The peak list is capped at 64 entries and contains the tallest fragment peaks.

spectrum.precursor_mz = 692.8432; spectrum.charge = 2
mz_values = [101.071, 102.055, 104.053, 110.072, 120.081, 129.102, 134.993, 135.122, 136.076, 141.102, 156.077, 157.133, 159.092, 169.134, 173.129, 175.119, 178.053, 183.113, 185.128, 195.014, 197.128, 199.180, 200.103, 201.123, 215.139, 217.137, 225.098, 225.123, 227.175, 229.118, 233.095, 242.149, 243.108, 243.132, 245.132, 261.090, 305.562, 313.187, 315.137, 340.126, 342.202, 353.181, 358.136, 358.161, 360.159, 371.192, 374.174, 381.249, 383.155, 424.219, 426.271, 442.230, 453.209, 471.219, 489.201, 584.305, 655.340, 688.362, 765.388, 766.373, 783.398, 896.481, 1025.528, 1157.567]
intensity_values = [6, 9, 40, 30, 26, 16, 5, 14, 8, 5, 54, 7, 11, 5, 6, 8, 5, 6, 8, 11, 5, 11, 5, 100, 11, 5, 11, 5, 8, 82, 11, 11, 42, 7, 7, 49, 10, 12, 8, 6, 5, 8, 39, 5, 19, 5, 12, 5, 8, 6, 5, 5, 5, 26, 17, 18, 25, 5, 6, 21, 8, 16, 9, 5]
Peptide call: DLMELQALIDSH
Est. probability: 99%
Calculated monoisotopic mass: 1383.6704 Da | Intensity explained: 81% | Bond coverage: 10 of 11 | Protein: Troponin T, fast skeletal muscle (Tnnt3, Q9QZ47) | Protein positions: 81-92 | Protein's organism: Mus musculus
Interpreted peaks: 101.071 imm. Q; 102.055 imm. E; 104.053 imm. M; 110.072 imm. H; 156.077 y1; 157.133 internal AL-28; 185.128 internal AL; 199.180 internal LI-28; 200.103 internal QA; 201.123 a2; 215.139 internal EL-28; 217.137 internal LM-28; 225.098 y2-18; 225.123 internal EL-18; 227.175 internal LI; 229.118 b2; 233.095 internal ME-28; 242.149 internal LQ; 243.108 y2; 243.132 internal EL; 245.132 internal LM; 261.090 internal ME; 313.187 internal LQA; 340.126 y3-18; 342.202 internal LID; 353.181 internal ELQ-18; 358.136 y3; 360.159 b3; 371.192 internal ELQ; 374.174 internal LME; 426.271 internal LQAL; 442.230 internal ELQA; 453.209 y4-18; 471.219 y4; 489.201 b4; 584.305 y5; 655.340 y6; 765.388 y7-18; 766.373 y7-17; 783.398 y7; 896.481 y8; 1025.528 y9

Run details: Species: Mus musculus. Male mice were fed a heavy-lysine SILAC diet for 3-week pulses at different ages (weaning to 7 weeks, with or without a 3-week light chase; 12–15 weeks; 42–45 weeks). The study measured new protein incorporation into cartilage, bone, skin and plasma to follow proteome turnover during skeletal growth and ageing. Conditions of this sample: treatment: pulsed SILAC heavy lysine diet. Proteolysis: trypsin. Fragmentation used: HCD.